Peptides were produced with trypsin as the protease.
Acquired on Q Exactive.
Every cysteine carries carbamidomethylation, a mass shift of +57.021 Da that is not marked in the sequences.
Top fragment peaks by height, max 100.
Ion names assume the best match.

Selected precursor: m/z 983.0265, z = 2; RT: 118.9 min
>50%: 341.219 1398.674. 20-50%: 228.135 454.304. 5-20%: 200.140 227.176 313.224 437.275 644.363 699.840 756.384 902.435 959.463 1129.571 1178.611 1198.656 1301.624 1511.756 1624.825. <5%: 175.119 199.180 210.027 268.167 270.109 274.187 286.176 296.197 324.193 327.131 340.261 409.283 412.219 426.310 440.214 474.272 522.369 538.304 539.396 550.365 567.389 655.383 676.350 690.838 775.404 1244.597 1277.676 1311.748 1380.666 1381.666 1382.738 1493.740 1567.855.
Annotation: 175.119 y1 +R | 274.187 y2 +V | 474.272 y4 +AE | 676.350 y6 +AM | 902.435 y8 +PE | 959.463 y9 +G | 1129.571 y11 +GI | 1244.597 y12 +D | 1301.624 y13 +G | 1398.674 y14 +P | 699.840 y14(2+) | 1511.756 y15 +L | 756.384 y15(2+) | 228.135 b2 +NL | 341.219 b3 +L | 454.304 b4 +L | 567.389 b5 +L | 1380.666 y14-H2O | 690.838 y14-H2O(2+) | 1493.740 y15-H2O | 324.193 b3-NH3 | 437.275 b4-NH3 | 550.365 b5-NH3 | 200.140 a2 | 313.224 a3 | 426.310 a4 | 539.396 a5 | 199.180 internal-LL-CO | 227.176 internal-LL | 268.167 internal-LPG | 270.109 internal-PGD | 327.131 internal-PGDG | 340.261 internal-LLL | 440.214 internal-PGDGI
First choice: NLLLLPGDGIGPEAMAEVR (prob. 99%)
Mods: none | Formula: C86H145N23O27S | Calculated mass: 1964.0401 Da | Precursor mass error: -0.8 ppm | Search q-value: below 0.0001 | Measured neutral mass: 1964.038 Da